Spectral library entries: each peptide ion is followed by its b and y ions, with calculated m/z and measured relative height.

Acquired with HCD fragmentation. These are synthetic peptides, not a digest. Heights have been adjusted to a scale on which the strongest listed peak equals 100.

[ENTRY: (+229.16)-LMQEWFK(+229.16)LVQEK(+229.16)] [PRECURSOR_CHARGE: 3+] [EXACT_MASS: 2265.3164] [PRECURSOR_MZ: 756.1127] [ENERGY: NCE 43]
│ mz │ int │ ion │
│ 343.254 │ 100 │ b1 │
│ 376.276 │ 70 │ y1 │
│ 474.295 │ 53 │ b2 │
│ 505.318 │ 46 │ y2 │
│ 601.897 │ 13 │ y6^2 │
│ 602.353 │ 39 │ b3 │
│ 633.377 │ 57 │ y3 │
│ 675.431 │ 17 │ y7^2 │
│ 711.404 │ 59 │ b7^2 │
│ 731.396 │ 67 │ b4 │
│ 732.445 │ 50 │ y4 │
│ 767.946 │ 32 │ b8^2 │
│ 768.471 │ 34 │ y8^2 │
│ 817.481 │ 13 │ b9^2 │
│ 832.992 │ 6 │ y9^2 │
│ 845.529 │ 39 │ y5 │
│ 881.510 │ 11 │ b10^2 │
│ 897.022 │ 9 │ y10^2 │
│ 917.475 │ 30 │ b5 │
│ 946.031 │ 6 │ b11^2 │
│ 962.542 │ 14 │ y11^2 │
│ 1064.544 │ 19 │ b6 │
│ 1202.787 │ 6 │ y6 │
│ 1421.802 │ 3 │ b7 │
│ 1534.886 │ 3 │ b8 │
│ 1535.935 │ 2 │ y8 │

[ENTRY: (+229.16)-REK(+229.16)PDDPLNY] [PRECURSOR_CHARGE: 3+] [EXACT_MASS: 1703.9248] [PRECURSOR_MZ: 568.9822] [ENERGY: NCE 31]
│ mz │ int │ ion │
│ 182.081 │ 5 │ y1 │
│ 296.124 │ 8 │ y2 │
│ 436.790 │ 3 │ b3^2 │
│ 506.261 │ 14 │ y4 │
│ 542.829 │ 26 │ b5^2 │
│ 600.343 │ 100 │ b6^2 │
│ 621.288 │ 2 │ y5 │
│ 648.869 │ 6 │ b7^2 │
│ 705.411 │ 17 │ b8^2 │
│ 762.433 │ 14 │ b9^2 │

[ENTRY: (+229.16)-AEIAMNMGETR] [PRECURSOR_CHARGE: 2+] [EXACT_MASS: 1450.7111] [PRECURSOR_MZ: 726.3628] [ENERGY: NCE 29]
│ mz │ int │ ion │
│ 175.119 │ 34 │ y1 │
│ 276.167 │ 100 │ y2 │
│ 301.207 │ 29 │ b1 │
│ 430.250 │ 52 │ b2 │
│ 462.231 │ 7 │ y4 │
│ 543.334 │ 32 │ b3 │
│ 593.271 │ 7 │ y5 │
│ 614.371 │ 39 │ b4 │
│ 707.314 │ 10 │ y6 │
│ 745.412 │ 27 │ b5 │
│ 838.355 │ 14 │ y7 │
│ 859.455 │ 30 │ b6 │
│ 909.392 │ 28 │ y8 │
│ 990.495 │ 11 │ b7 │
│ 1022.476 │ 21 │ y9 │
│ 1047.516 │ 10 │ b8 │
│ 1151.518 │ 19 │ y10 │
│ 1176.559 │ 39 │ b9 │
│ 1277.607 │ 7 │ b10 │

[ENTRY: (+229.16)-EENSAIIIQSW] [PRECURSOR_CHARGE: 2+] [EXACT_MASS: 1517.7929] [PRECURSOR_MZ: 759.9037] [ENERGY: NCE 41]
│ mz │ int │ ion │
│ 205.097 │ 11 │ y1 │
│ 292.129 │ 7 │ y2 │
│ 359.213 │ 5 │ b1 │
│ 488.255 │ 7 │ b2 │
│ 602.298 │ 11 │ b3 │
│ 689.330 │ 33 │ b4 │
│ 760.367 │ 100 │ b5 │
│ 873.452 │ 76 │ b6 │
│ 986.536 │ 22 │ b7 │
│ 1099.620 │ 2 │ b8 │

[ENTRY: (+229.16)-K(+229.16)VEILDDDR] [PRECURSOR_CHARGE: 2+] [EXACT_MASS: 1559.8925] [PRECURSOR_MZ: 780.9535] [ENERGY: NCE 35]
│ mz │ int │ ion │
│ 175.119 │ 64 │ y1 │
│ 290.146 │ 100 │ y2 │
│ 405.173 │ 42 │ y3 │
│ 464.815 │ 6 │ b4^2 │
│ 578.871 │ 6 │ b6^2 │
│ 587.428 │ 17 │ b1 │
│ 636.384 │ 5 │ b7^2 │
│ 686.497 │ 8 │ b2 │
│ 693.898 │ 11 │ b8^2 │
│ 746.368 │ 8 │ y6 │
│ 815.539 │ 17 │ b3 │
│ 974.479 │ 5 │ y8 │
│ 1156.734 │ 14 │ b6 │
│ 1271.761 │ 13 │ b7 │
│ 1386.788 │ 11 │ b8 │

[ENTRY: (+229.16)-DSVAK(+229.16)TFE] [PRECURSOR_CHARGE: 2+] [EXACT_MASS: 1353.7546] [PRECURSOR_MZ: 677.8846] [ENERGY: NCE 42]
│ mz │ int │ ion │
│ 295.129 │ 6 │ y2 │
│ 345.197 │ 100 │ b1 │
│ 432.229 │ 96 │ b2 │
│ 480.300 │ 39 │ b5^2 │
│ 530.824 │ 22 │ b6^2 │
│ 531.298 │ 95 │ b3 │
│ 602.335 │ 81 │ b4 │
│ 604.358 │ 12 │ b7^2 │
│ 753.434 │ 28 │ y4 │
│ 824.472 │ 31 │ y5 │
│ 923.540 │ 10 │ y6 │
│ 1010.572 │ 23 │ y7 │

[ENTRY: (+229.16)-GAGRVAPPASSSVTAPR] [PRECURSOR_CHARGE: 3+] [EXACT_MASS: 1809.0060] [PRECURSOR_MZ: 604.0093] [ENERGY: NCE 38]
│ mz │ int │ ion │
│ 175.119 │ 22 │ y1 │
│ 272.172 │ 22 │ y2 │
│ 286.179 │ 67 │ b4^2 │
│ 335.714 │ 11 │ b5^2 │
│ 371.232 │ 56 │ b6^2 │
│ 419.758 │ 22 │ b7^2 │
│ 444.257 │ 22 │ y4 │
│ 468.285 │ 11 │ b8^2 │
│ 486.759 │ 11 │ y10^2 │
│ 503.803 │ 22 │ b9^2 │
│ 535.285 │ 100 │ y11^2 │
│ 590.835 │ 22 │ b11^2 │
│ 630.357 │ 11 │ y6 │
│ 634.351 │ 89 │ b12^2 │
│ 683.886 │ 44 │ b13^2 │
│ 717.389 │ 22 │ y7 │
│ 734.409 │ 56 │ b14^2 │
│ 769.928 │ 22 │ b15^2 │
│ 804.421 │ 33 │ y8 │
│ 875.458 │ 22 │ y9 │
│ 972.511 │ 56 │ y10 │
│ 1069.564 │ 44 │ y11 │
│ 1140.601 │ 11 │ y12 │

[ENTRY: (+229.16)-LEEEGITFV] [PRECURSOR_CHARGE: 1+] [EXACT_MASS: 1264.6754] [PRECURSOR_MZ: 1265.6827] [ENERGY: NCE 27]
│ mz │ int │ ion │
│ 343.254 │ 12 │ b1 │
│ 472.297 │ 19 │ b2 │
│ 601.339 │ 23 │ b3 │
│ 730.382 │ 42 │ b4 │
│ 787.404 │ 36 │ b5 │
│ 900.488 │ 100 │ b6 │
│ 923.436 │ 1 │ y8 │
│ 1001.535 │ 56 │ b7 │
│ 1148.604 │ 39 │ b8 │

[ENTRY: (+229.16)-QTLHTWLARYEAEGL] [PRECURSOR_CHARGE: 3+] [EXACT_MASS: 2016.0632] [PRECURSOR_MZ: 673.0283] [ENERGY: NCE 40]
│ mz │ int │ ion │
│ 132.102 │ 32 │ y1 │
│ 189.123 │ 20 │ y2 │
│ 355.213 │ 29 │ b4^2 │
│ 358.229 │ 33 │ b1 │
│ 405.737 │ 23 │ b5^2 │
│ 459.276 │ 87 │ b2 │
│ 498.777 │ 4 │ b6^2 │
│ 572.361 │ 100 │ b3 │
│ 668.888 │ 4 │ b9^2 │
│ 709.419 │ 13 │ b4 │
│ 810.467 │ 4 │ b5 │
│ 814.941 │ 7 │ b11^2 │
│ 850.460 │ 3 │ b12^2 │
│ 908.447 │ 17 │ y8 │
│ 1021.531 │ 14 │ y9 │
│ 1207.611 │ 14 │ y10 │
│ 1308.658 │ 9 │ y11 │
│ 1445.717 │ 2 │ y12 │

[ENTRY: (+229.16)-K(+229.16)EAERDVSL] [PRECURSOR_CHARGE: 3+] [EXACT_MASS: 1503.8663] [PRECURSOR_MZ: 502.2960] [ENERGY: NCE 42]
│ mz │ int │ ion │
│ 132.102 │ 56 │ y1 │
│ 219.134 │ 68 │ y2 │
│ 294.218 │ 20 │ b1^2 │
│ 358.739 │ 56 │ b2^2 │
│ 394.258 │ 48 │ b3^2 │
│ 458.779 │ 100 │ b4^2 │
│ 536.829 │ 8 │ b5^2 │
│ 589.330 │ 28 │ y5 │
│ 594.343 │ 20 │ b6^2 │
│ 687.393 │ 8 │ b8^2 │
│ 718.373 │ 8 │ y6 │
│ 789.410 │ 28 │ y7 │
│ 918.453 │ 16 │ y8 │

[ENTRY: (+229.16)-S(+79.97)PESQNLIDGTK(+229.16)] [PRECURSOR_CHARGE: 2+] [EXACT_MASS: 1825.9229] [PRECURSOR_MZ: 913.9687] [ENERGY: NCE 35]
│ mz │ int │ ion │
│ 376.276 │ 28 │ y1 │
│ 397.169 │ 49 │ b1 │
│ 477.323 │ 9 │ y2 │
│ 534.345 │ 100 │ y3 │
│ 623.264 │ 8 │ b3 │
│ 649.372 │ 30 │ y4 │
│ 715.888 │ 2 │ y11^2 │
│ 762.456 │ 17 │ y5 │
│ 875.540 │ 8 │ y6 │
│ 952.397 │ 3 │ b6 │
│ 989.583 │ 8 │ y7 │
│ 1065.482 │ 3 │ b7 │
│ 1117.641 │ 4 │ y8 │
│ 1178.566 │ 2 │ b8 │
│ 1204.673 │ 8 │ y9 │
│ 1293.593 │ 4 │ b9 │
│ 1333.716 │ 1 │ y10 │
│ 1430.769 │ 17 │ y11 │

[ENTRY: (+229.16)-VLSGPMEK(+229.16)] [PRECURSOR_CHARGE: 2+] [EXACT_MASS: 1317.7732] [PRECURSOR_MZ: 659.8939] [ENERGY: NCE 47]
│ mz │ int │ ion │
│ 329.239 │ 100 │ b1 │
│ 376.276 │ 42 │ y1 │
│ 442.323 │ 31 │ b2 │
│ 505.318 │ 14 │ y2 │
│ 529.355 │ 18 │ b3 │
│ 586.376 │ 14 │ b4 │
│ 636.359 │ 4 │ y3 │
│ 683.429 │ 2 │ b5 │
│ 733.412 │ 8 │ y4 │
│ 790.433 │ 7 │ y5 │
│ 814.469 │ 2 │ b6 │
│ 877.465 │ 5 │ y6 │
│ 990.549 │ 2 │ y7 │

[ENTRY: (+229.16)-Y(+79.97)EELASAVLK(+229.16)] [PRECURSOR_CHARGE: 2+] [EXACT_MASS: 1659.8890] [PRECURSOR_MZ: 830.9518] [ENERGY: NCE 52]
│ mz │ int │ ion │
│ 376.276 │ 69 │ y1 │
│ 473.200 │ 98 │ b1 │
│ 489.360 │ 32 │ y2 │
│ 588.428 │ 8 │ y3 │
│ 602.242 │ 84 │ b2 │
│ 731.285 │ 100 │ b3 │
│ 844.369 │ 36 │ b4 │
│ 915.406 │ 20 │ b5 │
│ 1002.438 │ 8 │ b6 │